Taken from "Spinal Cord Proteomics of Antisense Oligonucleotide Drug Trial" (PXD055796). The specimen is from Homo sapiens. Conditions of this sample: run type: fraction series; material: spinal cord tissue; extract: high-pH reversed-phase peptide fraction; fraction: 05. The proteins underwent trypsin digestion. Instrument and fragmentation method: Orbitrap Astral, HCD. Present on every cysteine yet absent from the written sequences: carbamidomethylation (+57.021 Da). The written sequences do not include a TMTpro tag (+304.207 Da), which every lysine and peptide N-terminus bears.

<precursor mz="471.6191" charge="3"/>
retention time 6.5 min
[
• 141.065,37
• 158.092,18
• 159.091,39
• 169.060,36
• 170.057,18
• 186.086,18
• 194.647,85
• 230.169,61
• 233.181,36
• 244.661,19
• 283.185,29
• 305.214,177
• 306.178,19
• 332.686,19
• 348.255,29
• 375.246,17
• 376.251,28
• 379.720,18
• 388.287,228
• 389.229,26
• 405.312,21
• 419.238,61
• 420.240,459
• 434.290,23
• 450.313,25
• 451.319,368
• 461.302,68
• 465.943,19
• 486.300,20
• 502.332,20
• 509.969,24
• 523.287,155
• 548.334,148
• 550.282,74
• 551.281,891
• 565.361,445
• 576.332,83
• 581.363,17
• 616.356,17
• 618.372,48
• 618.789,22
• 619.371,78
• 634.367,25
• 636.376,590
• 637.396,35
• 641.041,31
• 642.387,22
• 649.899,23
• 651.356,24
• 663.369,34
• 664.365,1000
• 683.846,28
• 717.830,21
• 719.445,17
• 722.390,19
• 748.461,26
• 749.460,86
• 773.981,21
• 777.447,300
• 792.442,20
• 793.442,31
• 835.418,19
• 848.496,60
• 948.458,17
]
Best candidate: DMLLANK (prob. 0.99)
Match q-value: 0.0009; Precursor neutral mass: 1411.835 Da; Residues whose order the peaks leave open: none
Annotated peaks:
[
• 141.065,37 "?"
• 158.092,18 "int AN-CO"
• 159.091,39 "?"
• 169.060,36 "?"
• 170.057,18 "?"
• 186.086,18 "int AN"
• 194.647,85 "?"
• 230.169,61 "?"
• 233.181,36 "?"
• 244.661,19 "?"
• 283.185,29 "y2++"
• 305.214,177 "tag ion"
• 306.178,19 "?"
• 332.686,19 "?"
• 348.255,29 "?"
• 375.246,17 "y4++"
• 376.251,28 "?"
• 379.720,18 "?"
• 388.287,228 "?"
• 389.229,26 "?"
• 405.312,21 "?"
• 419.238,61 "?"
• 420.240,459 "b1"
• 434.290,23 "y1-NH3"
• 450.313,25 "?"
• 451.319,368 "y1"
• 461.302,68 "?"
• 465.943,19 "p-NH3+++"
• 486.300,20 "?"
• 502.332,20 "?"
• 509.969,24 "?"
• 523.287,155 "a2"
• 548.334,148 "y2-NH3"
• 550.282,74 "?"
• 551.281,891 "b2"
• 565.361,445 "y2"
• 576.332,83 "?"
• 581.363,17 "?"
• 616.356,17 "?"
• 618.372,48 "?"
• 618.789,22 "?"
• 619.371,78 "y3-NH3"
• 634.367,25 "?"
• 636.376,590 "a3"
• 637.396,35 "?"
• 641.041,31 "?"
• 642.387,22 "?"
• 649.899,23 "?"
• 651.356,24 "?"
• 663.369,34 "?"
• 664.365,1000 "b3"
• 683.846,28 "?"
• 717.830,21 "?"
• 719.445,17 "?"
• 722.390,19 "?"
• 748.461,26 "?"
• 749.460,86 "?"
• 773.981,21 "?"
• 777.447,300 "b4"
• 792.442,20 "?"
• 793.442,31 "?"
• 835.418,19 "?"
• 848.496,60 "?"
• 948.458,17 "?"
]